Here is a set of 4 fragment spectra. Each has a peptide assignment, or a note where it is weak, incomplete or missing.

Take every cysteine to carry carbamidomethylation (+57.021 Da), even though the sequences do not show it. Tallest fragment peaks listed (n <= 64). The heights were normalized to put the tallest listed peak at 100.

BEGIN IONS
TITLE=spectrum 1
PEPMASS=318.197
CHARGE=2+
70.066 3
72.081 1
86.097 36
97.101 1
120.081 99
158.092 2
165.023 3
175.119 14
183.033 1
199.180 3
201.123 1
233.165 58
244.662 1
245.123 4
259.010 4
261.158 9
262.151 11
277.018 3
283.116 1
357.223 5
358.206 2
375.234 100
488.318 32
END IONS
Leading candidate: no confident match

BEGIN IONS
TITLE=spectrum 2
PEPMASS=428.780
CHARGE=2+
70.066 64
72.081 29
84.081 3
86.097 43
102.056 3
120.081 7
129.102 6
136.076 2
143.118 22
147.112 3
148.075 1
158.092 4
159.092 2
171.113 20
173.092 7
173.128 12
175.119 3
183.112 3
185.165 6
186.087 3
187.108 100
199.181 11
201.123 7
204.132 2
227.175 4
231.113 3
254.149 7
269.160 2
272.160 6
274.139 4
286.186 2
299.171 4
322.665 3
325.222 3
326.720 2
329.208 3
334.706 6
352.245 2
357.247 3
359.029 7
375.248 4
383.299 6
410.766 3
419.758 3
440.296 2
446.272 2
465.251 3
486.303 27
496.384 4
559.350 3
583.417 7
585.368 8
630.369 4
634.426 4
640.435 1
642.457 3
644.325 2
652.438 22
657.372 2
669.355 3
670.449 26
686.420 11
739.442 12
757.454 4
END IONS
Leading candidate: no reliable match

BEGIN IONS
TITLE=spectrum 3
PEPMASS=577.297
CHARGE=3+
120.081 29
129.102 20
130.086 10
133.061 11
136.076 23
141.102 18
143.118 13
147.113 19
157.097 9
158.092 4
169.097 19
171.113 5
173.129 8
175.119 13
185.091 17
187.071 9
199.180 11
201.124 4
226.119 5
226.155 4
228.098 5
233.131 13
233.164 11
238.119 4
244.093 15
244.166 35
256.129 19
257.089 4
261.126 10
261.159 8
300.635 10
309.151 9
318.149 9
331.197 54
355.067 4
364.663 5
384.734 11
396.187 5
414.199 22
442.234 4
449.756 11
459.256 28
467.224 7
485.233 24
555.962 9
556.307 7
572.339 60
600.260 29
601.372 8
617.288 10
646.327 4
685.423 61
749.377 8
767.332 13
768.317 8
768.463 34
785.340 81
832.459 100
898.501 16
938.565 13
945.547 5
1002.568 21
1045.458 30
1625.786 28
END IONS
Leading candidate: no peptide assigned

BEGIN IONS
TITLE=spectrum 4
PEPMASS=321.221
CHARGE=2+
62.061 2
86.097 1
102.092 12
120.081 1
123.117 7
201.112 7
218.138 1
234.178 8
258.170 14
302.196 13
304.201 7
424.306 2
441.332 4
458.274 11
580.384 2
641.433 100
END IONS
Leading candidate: no reliable match

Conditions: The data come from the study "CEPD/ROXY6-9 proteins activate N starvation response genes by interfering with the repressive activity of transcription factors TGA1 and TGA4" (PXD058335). The sample derives from Arabidopsis thaliana. Proximity labeling (TurboID) was used to identify proteins near the glutaredoxin-like protein ROXY9/CEPD in Arabidopsis roots, to understand how CEPDs activate nitrogen starvation response genes through TGA1/TGA4 transcription factors. Roots from UBQ10:HA2-TurboID-ROXY9 lines (cepd quadruple mutant background) and a UBQ10:HA2-TurboID control line, grown under full-nutrition or full-to-low nitrogen transfer regimes, were biotin-labeled in 4 independent experiments. The enzyme used for digestion was trypsin. These spectra were measured on Q Exactive HF. Where isotope peaks gave a fragment's charge, it was converted to its singly charged m/z.